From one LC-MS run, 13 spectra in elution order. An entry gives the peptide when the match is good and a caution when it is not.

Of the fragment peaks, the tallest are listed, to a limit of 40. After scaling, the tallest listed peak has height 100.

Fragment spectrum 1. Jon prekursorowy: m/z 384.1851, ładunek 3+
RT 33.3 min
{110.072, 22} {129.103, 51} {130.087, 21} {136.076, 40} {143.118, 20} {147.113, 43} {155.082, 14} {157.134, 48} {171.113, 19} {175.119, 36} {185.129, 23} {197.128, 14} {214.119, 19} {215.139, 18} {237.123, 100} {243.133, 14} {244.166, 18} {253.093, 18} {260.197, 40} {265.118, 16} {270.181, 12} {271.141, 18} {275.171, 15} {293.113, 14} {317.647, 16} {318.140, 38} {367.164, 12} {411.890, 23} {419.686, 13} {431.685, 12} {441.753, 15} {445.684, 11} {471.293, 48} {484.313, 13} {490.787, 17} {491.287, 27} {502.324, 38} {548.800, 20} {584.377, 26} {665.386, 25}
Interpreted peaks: 147.113 = y(1), 244.166 = y(2), 419.686 = y(8)²⁺, 129.103 = y(1)-H2O, 130.087 = y(1)-NH3
Match: QALADAGLEPK with a calcium ion in place of two protons (+37.947 Da); the site is not settled
Conf.: speculative, 30%
Observed mass: 1149.533 Da

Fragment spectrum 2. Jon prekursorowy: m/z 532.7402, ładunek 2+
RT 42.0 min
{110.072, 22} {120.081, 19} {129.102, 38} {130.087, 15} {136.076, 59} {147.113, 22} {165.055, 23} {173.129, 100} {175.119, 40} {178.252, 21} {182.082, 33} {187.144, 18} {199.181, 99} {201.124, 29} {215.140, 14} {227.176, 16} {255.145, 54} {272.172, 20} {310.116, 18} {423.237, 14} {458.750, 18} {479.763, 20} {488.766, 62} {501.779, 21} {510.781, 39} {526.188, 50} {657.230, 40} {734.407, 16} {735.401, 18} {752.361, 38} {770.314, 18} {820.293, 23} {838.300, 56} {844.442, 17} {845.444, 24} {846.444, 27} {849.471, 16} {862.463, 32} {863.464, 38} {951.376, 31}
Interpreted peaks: 182.082 = y(1), 838.300 = y(7), 951.376 = y(8), 227.176 = b(2), 752.361 = b(7), 820.293 = y(7)-H2O, 199.181 = a(2), 310.116 = GDH internal, 110.072 = H immonium, 136.076 = Y immonium
Match: IIGDHTDMY
Conf.: firm, 98%
Molecular formula: C46H69N11O16S | Share of listed intensity explained: 31% | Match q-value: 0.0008 | Observed mass: 1063.466 Da | Cleavage: one end was not made by the enzyme

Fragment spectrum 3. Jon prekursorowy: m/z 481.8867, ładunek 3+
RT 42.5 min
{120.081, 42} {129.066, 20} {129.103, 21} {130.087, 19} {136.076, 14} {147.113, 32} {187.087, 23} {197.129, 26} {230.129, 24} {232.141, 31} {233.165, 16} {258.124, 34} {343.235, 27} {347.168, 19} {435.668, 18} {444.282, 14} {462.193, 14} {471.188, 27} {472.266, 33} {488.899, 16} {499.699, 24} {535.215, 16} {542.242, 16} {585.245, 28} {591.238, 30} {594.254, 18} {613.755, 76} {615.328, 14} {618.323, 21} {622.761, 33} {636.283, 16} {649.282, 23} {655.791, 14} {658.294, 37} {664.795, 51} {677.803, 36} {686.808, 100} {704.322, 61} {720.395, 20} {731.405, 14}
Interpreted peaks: nothing assigned
Match: unidentified
Observed mass: 1442.638 Da

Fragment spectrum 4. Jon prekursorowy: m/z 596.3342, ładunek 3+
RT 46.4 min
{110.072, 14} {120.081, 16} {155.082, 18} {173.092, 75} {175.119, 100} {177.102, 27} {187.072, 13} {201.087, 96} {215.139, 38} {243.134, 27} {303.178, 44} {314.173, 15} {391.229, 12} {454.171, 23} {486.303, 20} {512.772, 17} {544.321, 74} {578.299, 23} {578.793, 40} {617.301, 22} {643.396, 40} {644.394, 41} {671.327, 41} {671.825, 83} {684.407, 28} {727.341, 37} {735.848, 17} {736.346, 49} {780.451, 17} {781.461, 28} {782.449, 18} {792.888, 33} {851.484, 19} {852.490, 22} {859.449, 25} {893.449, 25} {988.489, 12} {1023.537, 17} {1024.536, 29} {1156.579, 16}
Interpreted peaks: 175.119 = y(1), 617.301 = y(6), 893.449 = y(8), 684.407 = b(6), 781.461 = b(7), 391.229 = b(7)²⁺
Match: K[Acetyl]GTKINPILYGGAQER
Conf.: speculative, 35%
Observed mass: 1785.981 Da

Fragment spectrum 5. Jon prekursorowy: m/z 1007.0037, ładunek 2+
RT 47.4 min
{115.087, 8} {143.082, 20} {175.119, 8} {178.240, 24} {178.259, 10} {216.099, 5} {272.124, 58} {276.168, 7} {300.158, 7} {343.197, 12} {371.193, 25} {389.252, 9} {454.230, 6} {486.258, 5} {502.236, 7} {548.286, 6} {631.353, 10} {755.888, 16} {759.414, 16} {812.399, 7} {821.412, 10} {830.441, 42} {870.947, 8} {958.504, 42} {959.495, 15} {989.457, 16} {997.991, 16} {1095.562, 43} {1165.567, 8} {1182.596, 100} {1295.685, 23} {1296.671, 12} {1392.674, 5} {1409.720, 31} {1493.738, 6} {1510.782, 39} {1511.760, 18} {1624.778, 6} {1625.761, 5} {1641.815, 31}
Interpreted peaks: 175.119 = y(1), 276.168 = y(2), 389.252 = y(3), 631.353 = y(5), 759.414 = y(6), 830.441 = y(7), 958.504 = y(8), 1095.562 = y(9), 548.286 = y(9)²⁺, 1182.596 = y(10), 1295.685 = y(11), 1409.720 = y(12), 1510.782 = y(13), 755.888 = y(13)²⁺, 1641.815 = y(14), 821.412 = y(14)²⁺, 870.947 = y(15)²⁺, 143.082 = b(2), 272.124 = b(3), 371.193 = b(4), 502.236 = b(5), 1165.567 = y(10)-NH3, 1493.738 = y(13)-NH3, 1624.778 = y(14)-NH3, 812.399 = b(8)-H2O, 115.087 = a(2), 343.197 = a(4), 997.991 = precursor-NH3²⁺, 216.099 = TN internal, 300.158 = AEV internal
Match: AAEVMTNISHQAQNQLTR picked at isotope +1
Conf.: firm, 99%
Molecular formula: C82H138N28O29S | Share of listed intensity explained: 84% | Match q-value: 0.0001 | Observed mass: 2011.993 Da (M+1 peak)

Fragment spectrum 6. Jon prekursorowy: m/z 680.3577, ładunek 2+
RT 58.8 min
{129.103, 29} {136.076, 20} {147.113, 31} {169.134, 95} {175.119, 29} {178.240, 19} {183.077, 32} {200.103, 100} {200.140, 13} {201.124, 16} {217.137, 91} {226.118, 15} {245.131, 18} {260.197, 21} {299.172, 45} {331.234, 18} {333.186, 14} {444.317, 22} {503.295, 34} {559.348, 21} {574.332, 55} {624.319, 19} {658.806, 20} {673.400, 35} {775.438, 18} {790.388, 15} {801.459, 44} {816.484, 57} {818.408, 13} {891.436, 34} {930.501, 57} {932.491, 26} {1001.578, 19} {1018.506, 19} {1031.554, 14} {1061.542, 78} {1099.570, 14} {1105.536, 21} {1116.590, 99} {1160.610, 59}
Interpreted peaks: 175.119 = y(1), 333.186 = y(3), 503.295 = y(5), 574.332 = y(6), 673.400 = y(7), 801.459 = y(8), 930.501 = y(9), 1061.542 = y(10), 1160.610 = y(11), 200.103 = b(2), 299.172 = b(3), 183.077 = b(2)-NH3
Match: AQVMEQVAGLTGR
Conf.: firm, 99%
Molecular formula: C56H98N18O19S | Share of listed intensity explained: 42% | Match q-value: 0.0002 | Observed mass: 1358.701 Da | Cleavage: one end was not made by the enzyme

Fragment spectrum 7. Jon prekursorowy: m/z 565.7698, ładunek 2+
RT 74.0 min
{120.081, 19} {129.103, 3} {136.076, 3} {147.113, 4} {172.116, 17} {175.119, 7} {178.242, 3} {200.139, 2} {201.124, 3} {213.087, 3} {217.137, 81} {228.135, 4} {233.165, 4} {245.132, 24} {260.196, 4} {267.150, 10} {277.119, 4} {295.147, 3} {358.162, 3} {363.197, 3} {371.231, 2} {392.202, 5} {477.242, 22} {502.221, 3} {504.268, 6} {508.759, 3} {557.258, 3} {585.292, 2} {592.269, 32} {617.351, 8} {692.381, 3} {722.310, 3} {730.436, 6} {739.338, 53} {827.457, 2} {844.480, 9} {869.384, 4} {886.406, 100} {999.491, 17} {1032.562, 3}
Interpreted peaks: 175.119 = y(1), 363.197 = y(3), 477.242 = y(4), 592.269 = y(5), 739.338 = y(6), 886.406 = y(7), 999.491 = y(8), 245.132 = b(2), 392.202 = b(3), 722.310 = y(6)-NH3, 869.384 = y(7)-NH3, 217.137 = a(2), 557.258 = precursor-NH3²⁺, 267.150 = FF-CO internal, 295.147 = FF internal, 120.081 = F immonium
Match: MLFFDNSTR
Conf.: firm, 99%
Molecular formula: C50H75N13O15S | Share of listed intensity explained: 79% | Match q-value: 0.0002 | Protein match: Ornithine carbamoyltransferase (Moth_1996, Q2RGZ7) | Position in protein: 51-59 | Species: Moorella thermoacetica | Observed mass: 1129.525 Da | Cleavage: one end was not made by the enzyme

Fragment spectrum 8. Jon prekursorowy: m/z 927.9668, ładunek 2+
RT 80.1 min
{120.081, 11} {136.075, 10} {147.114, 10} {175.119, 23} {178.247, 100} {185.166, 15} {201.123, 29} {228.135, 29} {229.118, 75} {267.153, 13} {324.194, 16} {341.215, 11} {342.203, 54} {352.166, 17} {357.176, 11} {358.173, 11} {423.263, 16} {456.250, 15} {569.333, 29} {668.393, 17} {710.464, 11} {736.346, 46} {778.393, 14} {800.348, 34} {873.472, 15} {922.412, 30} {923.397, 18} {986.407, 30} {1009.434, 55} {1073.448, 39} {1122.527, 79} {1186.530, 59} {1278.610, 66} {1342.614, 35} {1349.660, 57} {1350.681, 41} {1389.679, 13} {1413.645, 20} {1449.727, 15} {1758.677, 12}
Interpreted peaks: 175.119 = y(1), 800.348 = y(6), 986.407 = y(8), 1073.448 = y(9), 1186.530 = y(10), 1342.614 = y(12), 1413.645 = y(13), 229.118 = b(2), 342.203 = b(3), 569.333 = b(6), 668.393 = b(7), 736.346 = y(6)-CH4SO, 922.412 = y(8)-CH4SO, 1122.527 = y(10)-CH4SO, 1278.610 = y(12)-CH4SO, 1349.660 = y(13)-CH4SO, 324.194 = b(3)-H2O, 423.263 = b(4)-H2O, 201.123 = a(2), 228.135 = VAG internal, 136.075 = Y immonium
Match: EVIVAGVISGEPSMYM[Oxidation]R picked at isotope +1
Conf.: tentative, 50%
Other candidates: EVIVAGVISGEPSM[Oxidation]YMR picked at isotope +1 - tentative, 50%
The site of the modification is ambiguous.
Protein match: Copper amine oxidase-like protein (Moth_2083, Q2RGR3) | Position in protein: 623-639 | Species: Moorella thermoacetica | Observed mass: 1853.919 Da (M+1 peak)

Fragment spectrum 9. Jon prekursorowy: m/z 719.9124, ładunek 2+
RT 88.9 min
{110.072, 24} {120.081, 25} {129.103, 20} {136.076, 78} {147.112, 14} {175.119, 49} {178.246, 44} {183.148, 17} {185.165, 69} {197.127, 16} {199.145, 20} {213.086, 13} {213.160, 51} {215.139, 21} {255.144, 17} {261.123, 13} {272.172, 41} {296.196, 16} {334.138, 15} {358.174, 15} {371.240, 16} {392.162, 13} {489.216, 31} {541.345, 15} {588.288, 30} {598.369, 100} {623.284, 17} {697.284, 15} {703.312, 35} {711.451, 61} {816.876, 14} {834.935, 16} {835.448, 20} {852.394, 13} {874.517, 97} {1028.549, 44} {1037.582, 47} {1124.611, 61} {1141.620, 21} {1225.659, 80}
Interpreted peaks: 175.119 = y(1), 272.172 = y(2), 371.240 = y(3), 541.345 = y(5), 598.369 = y(6), 711.451 = y(7), 874.517 = y(8), 1037.582 = y(9), 1124.611 = y(10), 1225.659 = y(11), 213.160 = b(2), 255.144 = y(2)-NH3, 296.196 = b(3)-H2O, 185.165 = a(2), 197.127 = VP internal, 215.139 = LT internal, 136.076 = Y immonium
Match: VLTSYYLGGLVPR picked at isotope +1
Conf.: firm, 99%
Molecular formula: C68H108N16O18 | Share of listed intensity explained: 63% | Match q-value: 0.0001 | Observed mass: 1437.810 Da (M+1 peak)

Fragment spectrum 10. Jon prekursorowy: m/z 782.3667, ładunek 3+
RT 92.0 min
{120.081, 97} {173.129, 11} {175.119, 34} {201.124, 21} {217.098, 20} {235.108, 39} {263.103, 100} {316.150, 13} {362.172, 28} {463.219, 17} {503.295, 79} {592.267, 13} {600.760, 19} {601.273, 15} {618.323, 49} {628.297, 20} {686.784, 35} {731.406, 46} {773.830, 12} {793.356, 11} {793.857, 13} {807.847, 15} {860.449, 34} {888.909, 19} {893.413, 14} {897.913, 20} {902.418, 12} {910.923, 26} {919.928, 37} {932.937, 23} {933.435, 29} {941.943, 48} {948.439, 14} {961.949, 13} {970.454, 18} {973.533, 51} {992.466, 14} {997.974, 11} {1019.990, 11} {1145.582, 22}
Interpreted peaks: 175.119 = y(1), 503.295 = y(4), 618.323 = y(5), 731.406 = y(6), 860.449 = y(7), 973.533 = y(8), 1145.582 = y(10), 793.356 = y(14)²⁺, 893.413 = y(16)²⁺, 941.943 = y(17)²⁺, 992.466 = y(18)²⁺, 263.103 = b(2), 362.172 = b(3), 463.219 = b(4), 932.937 = y(17)-H2O²⁺, 933.435 = y(17)-NH3²⁺, 235.108 = a(2), 173.129 = VT-CO internal, 201.124 = VT internal, 316.150 = DVT internal, 120.081 = F immonium, 793.857 = y(14)²⁺ 13C
Match: FDVTPTVTVSDGDLEIDTVQR with a calcium ion in place of two protons (+37.947 Da); the site is not settled
Conf.: good, 90%
Protein match: Copper amine oxidase-like protein (Moth_2343, Q2RG10) | Position in protein: 525-545 | Species: Moorella thermoacetica | Observed mass: 2344.078 Da

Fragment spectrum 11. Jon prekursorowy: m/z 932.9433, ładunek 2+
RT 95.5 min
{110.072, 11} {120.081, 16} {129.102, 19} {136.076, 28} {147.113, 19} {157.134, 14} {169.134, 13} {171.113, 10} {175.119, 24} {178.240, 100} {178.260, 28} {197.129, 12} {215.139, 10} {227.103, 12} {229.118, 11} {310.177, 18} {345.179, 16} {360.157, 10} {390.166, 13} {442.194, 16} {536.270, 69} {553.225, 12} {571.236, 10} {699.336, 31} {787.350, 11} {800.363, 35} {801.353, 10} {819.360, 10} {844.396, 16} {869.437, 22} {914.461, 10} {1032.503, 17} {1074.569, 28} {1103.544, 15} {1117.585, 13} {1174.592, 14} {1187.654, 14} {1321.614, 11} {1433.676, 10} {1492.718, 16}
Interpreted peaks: 147.113 = y(1), 310.177 = y(2), 536.270 = y(4), 699.336 = y(5), 869.437 = y(7), 1032.503 = y(8), 1103.544 = y(9), 1174.592 = y(10), 1492.718 = y(14), 129.102 = y(1)-H2O, 390.166 = YPE internal, 120.081 = F immonium, 136.076 = Y immonium
Match: SN[Deamidated]GLGGGFAAYGIYPEYK
Conf.: good, 90%
Molecular formula: C87H121N19O27 | Share of listed intensity explained: 38% | Observed mass: 1863.872 Da

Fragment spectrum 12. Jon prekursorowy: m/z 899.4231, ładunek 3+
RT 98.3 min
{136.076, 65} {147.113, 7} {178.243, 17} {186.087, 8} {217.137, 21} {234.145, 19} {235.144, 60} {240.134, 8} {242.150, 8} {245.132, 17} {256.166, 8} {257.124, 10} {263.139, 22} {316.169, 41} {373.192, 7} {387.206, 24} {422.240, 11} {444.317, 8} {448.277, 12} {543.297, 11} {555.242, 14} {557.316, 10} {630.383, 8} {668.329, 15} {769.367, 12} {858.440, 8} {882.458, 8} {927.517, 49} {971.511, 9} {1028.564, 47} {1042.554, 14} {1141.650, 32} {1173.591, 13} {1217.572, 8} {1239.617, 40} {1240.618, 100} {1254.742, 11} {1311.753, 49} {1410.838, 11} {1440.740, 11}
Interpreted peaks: 147.113 = y(1), 234.145 = y(2), 448.277 = y(4), 1217.572 = y(22)²⁺, 263.139 = b(2), 630.383 = y(6)-H2O, 245.132 = b(2)-H2O, 316.169 = b(3)-H2O, 235.144 = a(2), 257.124 = ANA internal, 136.076 = Y immonium
Match: YVANAFGYYNVGYDEATQTVTISK plus a sodium ion in place of a proton (+21.982 Da), site not determined
Conf.: tentative, 40%
Observed mass: 2695.247 Da

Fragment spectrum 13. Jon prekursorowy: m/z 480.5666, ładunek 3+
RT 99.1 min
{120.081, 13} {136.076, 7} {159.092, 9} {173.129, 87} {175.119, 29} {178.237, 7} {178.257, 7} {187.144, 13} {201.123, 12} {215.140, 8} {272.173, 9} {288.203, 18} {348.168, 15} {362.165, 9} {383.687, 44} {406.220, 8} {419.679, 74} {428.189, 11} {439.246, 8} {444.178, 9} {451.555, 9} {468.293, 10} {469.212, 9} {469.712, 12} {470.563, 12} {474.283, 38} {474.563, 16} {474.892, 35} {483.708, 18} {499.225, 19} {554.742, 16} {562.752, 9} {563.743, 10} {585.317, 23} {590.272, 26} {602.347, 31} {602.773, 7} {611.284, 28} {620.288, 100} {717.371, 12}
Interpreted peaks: 175.119 = y(1), 288.203 = y(2), 474.283 = y(3), 602.347 = y(4), 717.371 = y(5), 499.225 = y(7)²⁺, 563.743 = y(8)²⁺, 620.288 = y(9)²⁺, 451.555 = y(10)³⁺, 201.123 = b(2), 585.317 = y(4)-NH3, 554.742 = y(8)-H2O²⁺, 611.284 = y(9)-H2O²⁺, 173.129 = a(2), 474.563 = precursor-H2O³⁺, 474.892 = precursor-NH3³⁺, 159.092 = W immonium
Match: SILELEDQWIR + a calcium ion in place of two protons (+37.947 Da) (site open)
Conf.: good, 90%
Observed mass: 1438.678 Da

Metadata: Derived from Moorella thermoacetica ATCC 39073. Recorded for this sample: strain: ATCC 39073. Proteolysis was carried out with trypsin. Fragmentation: HCD; instrument: Orbitrap Fusion Lumos.